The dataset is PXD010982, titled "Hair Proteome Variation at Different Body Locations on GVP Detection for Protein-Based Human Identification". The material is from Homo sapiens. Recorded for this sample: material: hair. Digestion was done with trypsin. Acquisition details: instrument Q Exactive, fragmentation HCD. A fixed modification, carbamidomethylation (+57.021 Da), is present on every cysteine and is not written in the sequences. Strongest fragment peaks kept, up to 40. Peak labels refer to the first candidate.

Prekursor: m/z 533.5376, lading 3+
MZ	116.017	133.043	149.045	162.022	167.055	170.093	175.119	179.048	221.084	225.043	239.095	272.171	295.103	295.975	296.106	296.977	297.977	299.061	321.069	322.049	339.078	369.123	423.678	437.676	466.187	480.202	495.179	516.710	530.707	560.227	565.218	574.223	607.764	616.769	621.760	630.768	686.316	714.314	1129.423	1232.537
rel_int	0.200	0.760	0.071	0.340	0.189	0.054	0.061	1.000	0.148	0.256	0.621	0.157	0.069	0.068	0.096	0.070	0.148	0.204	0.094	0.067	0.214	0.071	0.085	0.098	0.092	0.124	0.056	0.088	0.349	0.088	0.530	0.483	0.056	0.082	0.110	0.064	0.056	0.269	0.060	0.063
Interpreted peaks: a1 133.04 | y1 179.05 | a2 296.11 | y2-H2O 321.07 | y2 339.08 | b6²⁺ 437.68 | b7²⁺ 466.19 | b3 480.20 | b8²⁺ 530.71 | b4-NH3 560.23 | b9-H2O²⁺ 565.22 | b9²⁺ 574.22 | b10-H2O²⁺ 621.76 | b10²⁺ 630.77 | a5 686.32 | b5 714.31 | b9-H2O 1129.42
Proposed sequence: CYRPHCGQ[+0.9840]SLCC, probability 0.99
Chemical formula: C62H95N21O21S4
Monoisotopic mass: 1597.5894 Da
Precursor mass error: +1.0 ppm
From protein: Keratin-associated protein 4-4 (KRTAP4-4, Q9BYR3)
Location: 155-166
Species: Homo sapiens
Precursor neutral mass: 1597.591 Da
Stretches of unproven order: C1-R3, P4-H5